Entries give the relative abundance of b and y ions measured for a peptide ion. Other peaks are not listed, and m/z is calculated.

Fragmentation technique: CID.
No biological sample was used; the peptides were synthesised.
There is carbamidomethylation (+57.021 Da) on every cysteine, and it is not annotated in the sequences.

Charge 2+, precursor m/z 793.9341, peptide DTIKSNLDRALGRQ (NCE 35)
moz = 303.178; abundance = 1; annotation = y(2)
moz = 330.166; abundance = 1; annotation = b(3)
moz = 360.199; abundance = 3; annotation = y(3)
moz = 408.228; abundance = 1; annotation = y(7)^2
moz = 444.227; abundance = 1; annotation = b(8)^2
moz = 458.261; abundance = 2; annotation = b(4)
moz = 473.283; abundance = 4; annotation = y(4)
moz = 522.278; abundance = 3; annotation = b(9)^2
moz = 544.320; abundance = 10; annotation = y(5)
moz = 545.293; abundance = 4; annotation = b(5)
moz = 565.307; abundance = 6; annotation = y(10)^2
moz = 614.338; abundance = 1; annotation = b(11)^2
moz = 629.355; abundance = 15; annotation = y(11)^2
moz = 659.336; abundance = 3; annotation = b(6)
moz = 685.897; abundance = 5; annotation = y(12)^2
moz = 700.421; abundance = 44; annotation = y(6)
moz = 720.900; abundance = 100; annotation = b(13)^2
moz = 736.421; abundance = 92; annotation = y(13)^2
moz = 772.420; abundance = 12; annotation = b(7)
moz = 815.448; abundance = 1; annotation = y(7)
moz = 887.447; abundance = 29; annotation = b(8)
moz = 928.532; abundance = 1; annotation = y(8)
moz = 1042.575; abundance = 3; annotation = y(9)
moz = 1043.548; abundance = 8; annotation = b(9)
moz = 1114.585; abundance = 2; annotation = b(10)
moz = 1129.607; abundance = 3; annotation = y(10)
moz = 1227.669; abundance = 4; annotation = b(11)
moz = 1257.702; abundance = 1; annotation = y(11)
moz = 1284.691; abundance = 3; annotation = b(12)
moz = 1370.786; abundance = 1; annotation = y(12)
moz = 1440.792; abundance = 3; annotation = b(13)

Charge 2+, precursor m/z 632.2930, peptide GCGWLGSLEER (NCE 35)
moz = 218.059; abundance = 3; annotation = b(2)
moz = 275.081; abundance = 3; annotation = b(3)
moz = 304.162; abundance = 6; annotation = y(2)
moz = 317.164; abundance = 1; annotation = y(5)^2
moz = 402.217; abundance = 1; annotation = y(7)^2
moz = 433.204; abundance = 26; annotation = y(3)
moz = 461.160; abundance = 19; annotation = b(4)
moz = 495.256; abundance = 1; annotation = y(8)^2
moz = 523.767; abundance = 1; annotation = y(9)^2
moz = 546.288; abundance = 21; annotation = y(4)
moz = 574.244; abundance = 46; annotation = b(5)
moz = 690.342; abundance = 100; annotation = y(6)
moz = 718.298; abundance = 2; annotation = b(7)
moz = 803.426; abundance = 61; annotation = y(7)
moz = 831.382; abundance = 2; annotation = b(8)
moz = 960.424; abundance = 4; annotation = b(9)
moz = 989.505; abundance = 10; annotation = y(8)
moz = 1046.526; abundance = 24; annotation = y(9)
moz = 1089.467; abundance = 4; annotation = b(10)

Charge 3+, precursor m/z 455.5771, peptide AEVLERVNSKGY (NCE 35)
moz = 182.081; abundance = 23; annotation = y(1)
moz = 184.102; abundance = 1; annotation = y(3)^2
moz = 201.087; abundance = 21; annotation = b(2)
moz = 239.103; abundance = 5; annotation = y(2)
moz = 300.155; abundance = 6; annotation = b(3)
moz = 349.695; abundance = 3; annotation = b(6)^2
moz = 367.198; abundance = 1; annotation = y(3)
moz = 399.229; abundance = 3; annotation = b(7)^2
moz = 412.225; abundance = 5; annotation = y(7)^2
moz = 413.239; abundance = 4; annotation = b(4)
moz = 456.251; abundance = 1; annotation = b(8)^2
moz = 476.746; abundance = 10; annotation = y(8)^2
moz = 499.767; abundance = 1; annotation = b(9)^2
moz = 533.288; abundance = 29; annotation = y(9)^2
moz = 542.282; abundance = 1; annotation = b(5)
moz = 568.273; abundance = 5; annotation = y(5)
moz = 582.822; abundance = 82; annotation = y(10)^2
moz = 592.325; abundance = 100; annotation = b(11)^2
moz = 647.344; abundance = 3; annotation = y(11)^2
moz = 667.341; abundance = 3; annotation = y(6)
moz = 698.383; abundance = 1; annotation = b(6)
moz = 797.452; abundance = 1; annotation = b(7)
moz = 823.442; abundance = 1; annotation = y(7)
moz = 952.485; abundance = 1; annotation = y(8)

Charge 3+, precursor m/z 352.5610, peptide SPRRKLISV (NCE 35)
moz = 118.086; abundance = 13; annotation = y(1)
moz = 171.100; abundance = 1; annotation = b(3)^2
moz = 185.092; abundance = 1; annotation = b(2)
moz = 205.118; abundance = 20; annotation = y(2)
moz = 249.151; abundance = 2; annotation = b(4)^2
moz = 280.194; abundance = 1; annotation = y(5)^2
moz = 313.198; abundance = 11; annotation = b(5)^2
moz = 318.202; abundance = 2; annotation = y(3)
moz = 358.245; abundance = 1; annotation = y(6)^2
moz = 369.740; abundance = 8; annotation = b(6)^2
moz = 426.282; abundance = 72; annotation = b(7)^2
moz = 431.286; abundance = 1; annotation = y(4)
moz = 469.798; abundance = 100; annotation = b(8)^2
moz = 484.822; abundance = 1; annotation = y(8)^2
moz = 497.294; abundance = 1; annotation = b(4)
moz = 559.381; abundance = 1; annotation = y(5)
moz = 738.473; abundance = 1; annotation = b(6)

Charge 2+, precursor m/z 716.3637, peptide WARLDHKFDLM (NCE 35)
moz = 258.124; abundance = 1; annotation = b(2)
moz = 263.142; abundance = 3; annotation = y(2)
moz = 327.170; abundance = 1; annotation = y(5)^2
moz = 378.169; abundance = 1; annotation = y(3)
moz = 390.201; abundance = 1; annotation = b(6)^2
moz = 414.225; abundance = 3; annotation = b(3)
moz = 453.213; abundance = 1; annotation = y(7)^2
moz = 454.248; abundance = 8; annotation = b(7)^2
moz = 509.755; abundance = 2; annotation = y(8)^2
moz = 525.238; abundance = 2; annotation = y(4)
moz = 527.783; abundance = 11; annotation = b(8)^2
moz = 585.296; abundance = 29; annotation = b(9)^2
moz = 587.805; abundance = 2; annotation = y(9)^2
moz = 623.324; abundance = 2; annotation = y(10)^2
moz = 641.838; abundance = 100; annotation = b(10)^2
moz = 642.336; abundance = 100; annotation = b(5)
moz = 653.333; abundance = 6; annotation = y(5)
moz = 779.395; abundance = 12; annotation = b(6)
moz = 790.392; abundance = 18; annotation = y(6)
moz = 905.419; abundance = 1; annotation = y(7)
moz = 907.490; abundance = 13; annotation = b(7)
moz = 1018.503; abundance = 1; annotation = y(8)
moz = 1054.558; abundance = 2; annotation = b(8)
moz = 1169.585; abundance = 3; annotation = b(9)
moz = 1174.604; abundance = 1; annotation = y(9)
moz = 1245.641; abundance = 1; annotation = y(10)
moz = 1282.669; abundance = 1; annotation = b(10)

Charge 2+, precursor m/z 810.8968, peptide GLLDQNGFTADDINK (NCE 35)
moz = 261.156; abundance = 14; annotation = y(2)
moz = 284.197; abundance = 6; annotation = b(3)
moz = 374.240; abundance = 12; annotation = y(3)
moz = 399.224; abundance = 11; annotation = b(4)
moz = 462.227; abundance = 1; annotation = y(8)^2
moz = 489.267; abundance = 29; annotation = y(4)
moz = 527.282; abundance = 10; annotation = b(5)
moz = 547.759; abundance = 1; annotation = y(10)^2
moz = 604.294; abundance = 48; annotation = y(5)
moz = 611.789; abundance = 8; annotation = y(11)^2
moz = 641.325; abundance = 14; annotation = b(6)
moz = 669.302; abundance = 17; annotation = y(12)^2
moz = 675.331; abundance = 56; annotation = y(6)
moz = 698.347; abundance = 7; annotation = b(7)
moz = 725.844; abundance = 58; annotation = y(13)^2
moz = 776.378; abundance = 100; annotation = y(7)
moz = 782.386; abundance = 5; annotation = y(14)^2
moz = 845.415; abundance = 14; annotation = b(8)
moz = 923.447; abundance = 28; annotation = y(8)
moz = 946.463; abundance = 10; annotation = b(9)
moz = 980.468; abundance = 79; annotation = y(9)
moz = 1017.500; abundance = 11; annotation = b(10)
moz = 1094.511; abundance = 57; annotation = y(10)
moz = 1132.527; abundance = 15; annotation = b(11)
moz = 1222.570; abundance = 17; annotation = y(11)
moz = 1247.554; abundance = 10; annotation = b(12)
moz = 1337.597; abundance = 33; annotation = y(12)
moz = 1360.638; abundance = 13; annotation = b(13)
moz = 1450.681; abundance = 3; annotation = y(13)
moz = 1474.681; abundance = 9; annotation = b(14)

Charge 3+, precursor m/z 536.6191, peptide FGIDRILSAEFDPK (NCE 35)
moz = 180.100; abundance = 1; annotation = y(3)^2
moz = 205.097; abundance = 3; annotation = b(2)
moz = 244.166; abundance = 42; annotation = y(2)
moz = 253.634; abundance = 1; annotation = y(4)^2
moz = 295.158; abundance = 1; annotation = b(5)^2
moz = 318.155; abundance = 2; annotation = y(5)^2
moz = 318.181; abundance = 2; annotation = b(3)
moz = 351.700; abundance = 2; annotation = b(6)^2
moz = 353.674; abundance = 1; annotation = y(6)^2
moz = 359.193; abundance = 1; annotation = y(3)
moz = 397.190; abundance = 4; annotation = y(7)^2
moz = 408.242; abundance = 11; annotation = b(7)^2
moz = 433.208; abundance = 1; annotation = b(4)
moz = 451.758; abundance = 3; annotation = b(8)^2
moz = 453.732; abundance = 1; annotation = y(8)^2
moz = 487.277; abundance = 2; annotation = b(9)^2
moz = 506.261; abundance = 7; annotation = y(4)
moz = 510.274; abundance = 1; annotation = y(9)^2
moz = 551.798; abundance = 8; annotation = b(10)^2
moz = 588.325; abundance = 2; annotation = y(10)^2
moz = 589.309; abundance = 3; annotation = b(5)
moz = 625.332; abundance = 2; annotation = b(11)^2
moz = 635.304; abundance = 8; annotation = y(5)
moz = 645.838; abundance = 16; annotation = y(11)^2
moz = 682.846; abundance = 100; annotation = b(12)^2
moz = 702.380; abundance = 30; annotation = y(12)^2
moz = 702.393; abundance = 30; annotation = b(6)
moz = 706.341; abundance = 6; annotation = y(6)
moz = 730.891; abundance = 18; annotation = y(13)^2
moz = 731.372; abundance = 18; annotation = b(13)^2
moz = 793.373; abundance = 21; annotation = y(7)
moz = 815.477; abundance = 16; annotation = b(7)
moz = 902.509; abundance = 4; annotation = b(8)
moz = 906.457; abundance = 2; annotation = y(8)
moz = 973.547; abundance = 4; annotation = b(9)
moz = 1019.541; abundance = 1; annotation = y(9)
moz = 1102.589; abundance = 1; annotation = b(10)
moz = 1249.658; abundance = 1; annotation = b(11)

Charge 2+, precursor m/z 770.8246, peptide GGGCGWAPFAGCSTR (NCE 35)
moz = 276.167; abundance = 1; annotation = y(2)
moz = 332.102; abundance = 1; annotation = b(4)
moz = 363.199; abundance = 2; annotation = y(3)
moz = 389.124; abundance = 2; annotation = b(5)
moz = 448.208; abundance = 1; annotation = y(8)^2
moz = 523.229; abundance = 2; annotation = y(4)
moz = 575.203; abundance = 12; annotation = b(6)
moz = 576.766; abundance = 1; annotation = y(10)^2
moz = 580.251; abundance = 13; annotation = y(5)
moz = 605.277; abundance = 2; annotation = y(11)^2
moz = 646.240; abundance = 26; annotation = b(7)
moz = 651.288; abundance = 10; annotation = y(6)
moz = 685.292; abundance = 5; annotation = y(12)^2
moz = 713.803; abundance = 2; annotation = y(13)^2
moz = 742.314; abundance = 5; annotation = y(14)^2
moz = 743.293; abundance = 5; annotation = b(8)
moz = 798.356; abundance = 3; annotation = y(7)
moz = 890.361; abundance = 6; annotation = b(9)
moz = 895.409; abundance = 100; annotation = y(8)
moz = 961.398; abundance = 8; annotation = b(10)
moz = 966.446; abundance = 44; annotation = y(9)
moz = 1018.420; abundance = 2; annotation = b(11)
moz = 1152.526; abundance = 5; annotation = y(10)
moz = 1178.451; abundance = 3; annotation = b(12)
moz = 1209.547; abundance = 6; annotation = y(11)
moz = 1265.483; abundance = 1; annotation = b(13)
moz = 1366.530; abundance = 2; annotation = b(14)
moz = 1369.578; abundance = 1; annotation = y(12)

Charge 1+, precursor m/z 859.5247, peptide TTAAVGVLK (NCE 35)
moz = 260.197; abundance = 7; annotation = y(2)
moz = 274.140; abundance = 2; annotation = b(3)
moz = 345.177; abundance = 13; annotation = b(4)
moz = 359.265; abundance = 16; annotation = y(3)
moz = 416.287; abundance = 100; annotation = y(4)
moz = 444.245; abundance = 13; annotation = b(5)
moz = 501.267; abundance = 52; annotation = b(6)
moz = 515.355; abundance = 66; annotation = y(5)
moz = 586.392; abundance = 38; annotation = y(6)
moz = 600.335; abundance = 69; annotation = b(7)
moz = 657.429; abundance = 37; annotation = y(7)
moz = 713.419; abundance = 28; annotation = b(8)
moz = 758.477; abundance = 6; annotation = y(8)

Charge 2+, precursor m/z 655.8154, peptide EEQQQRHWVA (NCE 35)
moz = 189.123; abundance = 1; annotation = y(2)
moz = 259.092; abundance = 1; annotation = b(2)
moz = 375.203; abundance = 2; annotation = y(3)
moz = 387.151; abundance = 1; annotation = b(3)
moz = 398.714; abundance = 1; annotation = y(6)^2
moz = 400.188; abundance = 1; annotation = b(6)^2
moz = 462.744; abundance = 2; annotation = y(7)^2
moz = 468.718; abundance = 25; annotation = b(7)^2
moz = 512.262; abundance = 5; annotation = y(4)
moz = 526.773; abundance = 9; annotation = y(8)^2
moz = 561.757; abundance = 53; annotation = b(8)^2
moz = 591.294; abundance = 20; annotation = y(9)^2
moz = 611.292; abundance = 100; annotation = b(9)^2
moz = 643.268; abundance = 1; annotation = b(5)
moz = 668.363; abundance = 5; annotation = y(5)
moz = 796.421; abundance = 5; annotation = y(6)
moz = 799.369; abundance = 5; annotation = b(6)
moz = 924.480; abundance = 3; annotation = y(7)
moz = 936.428; abundance = 17; annotation = b(7)
moz = 1052.538; abundance = 1; annotation = y(8)
moz = 1122.508; abundance = 1; annotation = b(8)
moz = 1181.581; abundance = 1; annotation = y(9)

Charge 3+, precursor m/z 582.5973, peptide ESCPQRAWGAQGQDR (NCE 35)
moz = 175.119; abundance = 1; annotation = y(1)
moz = 217.082; abundance = 1; annotation = b(2)
moz = 238.117; abundance = 1; annotation = y(4)^2
moz = 290.146; abundance = 2; annotation = y(2)
moz = 302.146; abundance = 5; annotation = y(5)^2
moz = 337.664; abundance = 5; annotation = y(6)^2
moz = 366.175; abundance = 10; annotation = y(7)^2
moz = 377.113; abundance = 3; annotation = b(3)
moz = 379.666; abundance = 1; annotation = b(6)^2
moz = 415.185; abundance = 2; annotation = b(7)^2
moz = 418.204; abundance = 4; annotation = y(3)
moz = 459.215; abundance = 12; annotation = y(8)^2
moz = 474.165; abundance = 1; annotation = b(4)
moz = 475.226; abundance = 45; annotation = y(4)
moz = 494.733; abundance = 7; annotation = y(9)^2
moz = 508.224; abundance = 19; annotation = b(8)^2
moz = 536.735; abundance = 5; annotation = b(9)^2
moz = 572.254; abundance = 7; annotation = b(10)^2
moz = 572.784; abundance = 36; annotation = y(10)^2
moz = 603.284; abundance = 25; annotation = y(5)
moz = 636.283; abundance = 14; annotation = b(11)^2
moz = 636.813; abundance = 14; annotation = y(11)^2
moz = 664.794; abundance = 2; annotation = b(12)^2
moz = 674.322; abundance = 11; annotation = y(6)
moz = 685.340; abundance = 100; annotation = y(12)^2
moz = 731.343; abundance = 61; annotation = y(7)
moz = 758.325; abundance = 1; annotation = b(6)
moz = 765.355; abundance = 14; annotation = y(13)^2
moz = 786.336; abundance = 2; annotation = b(14)^2
moz = 808.871; abundance = 2; annotation = y(14)^2
moz = 829.362; abundance = 3; annotation = b(7)
moz = 917.422; abundance = 8; annotation = y(8)
moz = 988.460; abundance = 2; annotation = y(9)
moz = 1015.441; abundance = 1; annotation = b(8)
moz = 1072.463; abundance = 1; annotation = b(9)
moz = 1143.500; abundance = 1; annotation = b(10)
moz = 1144.561; abundance = 1; annotation = y(10)

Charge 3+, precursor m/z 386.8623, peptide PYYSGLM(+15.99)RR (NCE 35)
moz = 166.114; abundance = 1; annotation = y(2)^2
moz = 175.119; abundance = 1; annotation = y(1)
moz = 261.123; abundance = 11; annotation = b(2)
moz = 296.173; abundance = 1; annotation = y(4)^2
moz = 324.684; abundance = 2; annotation = y(5)^2
moz = 331.220; abundance = 1; annotation = y(2)
moz = 368.200; abundance = 8; annotation = y(6)^2
moz = 424.187; abundance = 1; annotation = b(3)
moz = 449.732; abundance = 85; annotation = y(7)^2
moz = 478.255; abundance = 1; annotation = y(3)
moz = 492.734; abundance = 1; annotation = b(8)^2
moz = 511.219; abundance = 1; annotation = b(4)
moz = 531.263; abundance = 100; annotation = y(8)^2
moz = 568.240; abundance = 1; annotation = b(5)
moz = 681.324; abundance = 1; annotation = b(6)
moz = 735.393; abundance = 1; annotation = y(6)
moz = 828.360; abundance = 1; annotation = b(7)